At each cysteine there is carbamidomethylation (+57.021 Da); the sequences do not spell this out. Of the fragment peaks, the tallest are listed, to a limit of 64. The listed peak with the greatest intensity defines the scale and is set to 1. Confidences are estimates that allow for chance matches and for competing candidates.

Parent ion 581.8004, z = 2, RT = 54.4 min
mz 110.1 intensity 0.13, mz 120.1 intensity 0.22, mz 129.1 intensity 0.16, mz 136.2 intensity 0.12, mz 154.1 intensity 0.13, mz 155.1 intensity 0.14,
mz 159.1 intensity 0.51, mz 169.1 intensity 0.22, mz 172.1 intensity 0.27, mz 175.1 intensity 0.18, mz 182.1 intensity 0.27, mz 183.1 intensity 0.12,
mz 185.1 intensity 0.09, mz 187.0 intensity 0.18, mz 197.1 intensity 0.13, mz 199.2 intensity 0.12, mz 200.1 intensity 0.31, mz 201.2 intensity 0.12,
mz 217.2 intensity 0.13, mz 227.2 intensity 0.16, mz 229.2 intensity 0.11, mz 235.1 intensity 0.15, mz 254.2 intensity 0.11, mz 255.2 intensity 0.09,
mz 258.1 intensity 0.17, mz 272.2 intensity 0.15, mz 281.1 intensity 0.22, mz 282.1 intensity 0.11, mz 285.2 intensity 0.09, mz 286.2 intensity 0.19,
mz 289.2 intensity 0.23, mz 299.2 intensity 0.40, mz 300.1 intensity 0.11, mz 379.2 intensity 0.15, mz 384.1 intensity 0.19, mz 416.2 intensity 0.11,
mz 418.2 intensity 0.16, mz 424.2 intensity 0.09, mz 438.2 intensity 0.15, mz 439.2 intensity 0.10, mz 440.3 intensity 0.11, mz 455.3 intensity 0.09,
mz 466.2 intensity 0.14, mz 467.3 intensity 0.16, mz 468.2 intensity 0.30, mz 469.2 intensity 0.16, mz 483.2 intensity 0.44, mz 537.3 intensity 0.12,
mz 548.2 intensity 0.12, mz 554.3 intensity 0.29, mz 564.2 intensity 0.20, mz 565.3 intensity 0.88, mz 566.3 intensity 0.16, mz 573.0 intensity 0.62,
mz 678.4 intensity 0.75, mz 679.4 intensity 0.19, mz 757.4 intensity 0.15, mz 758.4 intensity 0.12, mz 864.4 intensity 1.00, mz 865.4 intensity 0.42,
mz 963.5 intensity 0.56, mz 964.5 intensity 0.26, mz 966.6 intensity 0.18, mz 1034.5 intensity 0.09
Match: QAVWLFENR (high, 90%)
Chemical formula: C54H79N15O14
Calculated mass: 1161.5931 Da
Error: -5.9 ppm
Cleavages seen: 8 of 8
Organism: Homo sapiens
Order taken from the database: none
Assigned peaks:
- 120.1: imm. F
- 159.1: imm. W
- 172.1: a2
- 175.1: y1
- 182.1: b2-H2O
- 200.1: b2
- 272.2: y2-NH3
- 281.1: b3-H2O
- 289.2: y2
- 299.2: b3
- 418.2: y3
- 467.3: b4-H2O
- 468.2: b4-NH3
- 565.3: y4
- 566.3: y4 M+1
- 573.0: precursor-H2O++
- 678.4: y5
- 679.4: y5 M+1
- 864.4: y6
- 865.4: y6 M+1
- 963.5: y7
- 964.5: y7 M+1
- 1034.5: y8

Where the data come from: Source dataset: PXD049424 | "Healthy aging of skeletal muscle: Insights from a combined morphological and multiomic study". organism=Homo sapiens. Recorded for this sample: material: skeletal muscle biopsy; clinical group: healthy (no neuromuscular disorder); extract: whole tissue protein lysate, tryptic digest. enzyme=trypsin. Spectra were recorded on Orbitrap Fusion Lumos using HCD fragmentation. MS2 resolution: low (0.5 m/z tolerance).